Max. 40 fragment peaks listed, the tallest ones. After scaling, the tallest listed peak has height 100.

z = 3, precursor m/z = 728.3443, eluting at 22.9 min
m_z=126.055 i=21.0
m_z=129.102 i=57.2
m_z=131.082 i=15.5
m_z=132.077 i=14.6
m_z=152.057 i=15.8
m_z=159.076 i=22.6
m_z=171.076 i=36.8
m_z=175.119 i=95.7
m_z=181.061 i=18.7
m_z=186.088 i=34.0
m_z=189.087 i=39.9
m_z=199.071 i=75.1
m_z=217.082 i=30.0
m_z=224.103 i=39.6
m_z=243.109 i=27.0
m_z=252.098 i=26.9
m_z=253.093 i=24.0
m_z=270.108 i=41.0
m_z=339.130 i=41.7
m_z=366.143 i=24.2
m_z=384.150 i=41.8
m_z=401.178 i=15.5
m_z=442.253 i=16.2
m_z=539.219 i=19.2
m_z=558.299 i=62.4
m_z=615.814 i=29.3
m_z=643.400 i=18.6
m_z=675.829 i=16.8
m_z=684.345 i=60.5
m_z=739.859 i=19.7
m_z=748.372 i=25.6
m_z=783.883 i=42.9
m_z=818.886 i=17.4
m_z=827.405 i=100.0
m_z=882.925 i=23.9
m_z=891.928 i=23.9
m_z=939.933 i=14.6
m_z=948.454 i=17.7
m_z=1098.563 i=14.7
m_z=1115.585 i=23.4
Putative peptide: ESANQSAQHDTQNEALQRR [0.99]
Molecular formula: C85H139N33O35 | Calculated mass: 2182.0111 Da | Precursor error: -0.0 ppm | Bonds covered: 10 of 18 | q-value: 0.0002 | Precursor neutral mass: 2182.011 Da
Assignments:
  131.082 internal SA-CO
  159.076 internal SA
  175.119 y1
  186.088 internal AN
  189.087 a2
  199.071 b2-H2O
  217.082 b2
  243.109 internal NQ
  253.093 internal HD
  270.108 b3-H2O
  384.150 b4-H2O
  401.178 internal SANQ
  442.253 y3-NH3
  558.299 y9++
  615.814 y10++
  643.400 y5
  675.829 y11-NH3++
  684.345 y11++
  739.859 y12-NH3++
  748.372 y12++
  783.883 y13++
  818.886 y14-NH3++
  827.405 y14++
  882.925 y15-NH3++
  939.933 y16-NH3++
  948.454 y16++
  1098.563 y9-NH3
  1115.585 y9

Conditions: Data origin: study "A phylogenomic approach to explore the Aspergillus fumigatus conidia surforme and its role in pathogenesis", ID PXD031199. Recorded for this sample: material: conidial surface peptides (trypsin shaving); medium: potato dextrose agar. Digestion enzyme: trypsin. MS instrument: Q Exactive HF.